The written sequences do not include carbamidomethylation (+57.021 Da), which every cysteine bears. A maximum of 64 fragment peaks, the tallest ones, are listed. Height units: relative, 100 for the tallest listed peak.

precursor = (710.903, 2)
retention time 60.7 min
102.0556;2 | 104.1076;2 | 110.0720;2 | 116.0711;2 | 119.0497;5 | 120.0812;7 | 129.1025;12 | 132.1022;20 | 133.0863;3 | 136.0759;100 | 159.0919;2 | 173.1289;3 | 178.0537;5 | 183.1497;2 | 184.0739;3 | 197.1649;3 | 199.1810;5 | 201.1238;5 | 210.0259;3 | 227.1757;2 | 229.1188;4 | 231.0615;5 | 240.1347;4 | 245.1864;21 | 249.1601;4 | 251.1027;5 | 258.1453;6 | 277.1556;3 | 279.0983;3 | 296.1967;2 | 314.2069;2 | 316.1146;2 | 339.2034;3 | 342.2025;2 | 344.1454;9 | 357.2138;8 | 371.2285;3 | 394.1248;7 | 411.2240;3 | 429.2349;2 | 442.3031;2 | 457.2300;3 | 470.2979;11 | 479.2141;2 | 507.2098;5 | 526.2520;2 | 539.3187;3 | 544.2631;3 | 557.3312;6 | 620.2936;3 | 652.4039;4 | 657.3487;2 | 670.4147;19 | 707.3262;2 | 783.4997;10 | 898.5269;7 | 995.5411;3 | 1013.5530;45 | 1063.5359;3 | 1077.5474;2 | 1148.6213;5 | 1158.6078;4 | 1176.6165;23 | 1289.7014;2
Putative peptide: KEVLSLLDDYLI
Reliability: 0.99
Modifications: none; Formula: C66H109N13O21; Intensity explained: 82%; Bonds covered: 10 of 11; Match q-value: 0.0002; Order not shown by the fragments: K1-E2
Fragment assignments: y1 (132.1022), y2 (245.1864), b2 (258.1453), b3 (357.2138), b4 (470.2979), b5 (557.3312), b6 (670.4147), b7 (783.4997), b8 (898.5269), b9 (1013.5530), b10 (1176.6165), b11 (1289.7014), y2-H2O (227.1757), y5-H2O (620.2936), b2-H2O (240.1347), b3-H2O (339.2034), b5-H2O (539.3187), b6-H2O (652.4039), b9-H2O (995.5411), b10-H2O (1158.6078), a4 (442.3031), a10 (1148.6213), internal-LS-CO (173.1289), internal-LS (201.1238), internal-EV (229.1188), internal-DD (231.0615), internal-YL-CO (249.1601), internal-DY-CO (251.1027), internal-YL (277.1556), internal-DY (279.0983), internal-LSL-H2O (296.1967), internal-LSL (314.2069), internal-EVL (342.2025), internal-LDD (344.1454), internal-DDY (394.1248), internal-EVLS (429.2349), internal-LLDD (457.2300), internal-LDDY (507.2098), Imm-E (102.0556), Imm-Y (136.0759)

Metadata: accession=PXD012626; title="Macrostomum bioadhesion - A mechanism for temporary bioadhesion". The origin of the sample is Macrostomum lignano. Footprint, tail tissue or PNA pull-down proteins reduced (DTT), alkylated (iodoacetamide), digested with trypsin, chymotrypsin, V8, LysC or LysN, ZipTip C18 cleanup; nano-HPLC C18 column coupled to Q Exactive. Sample details: strain: DV1; material: tail tissue; extract: deglycosylated. Proteolysis was carried out with Lys-N. Instrument: Q Exactive; fragmentation: HCD.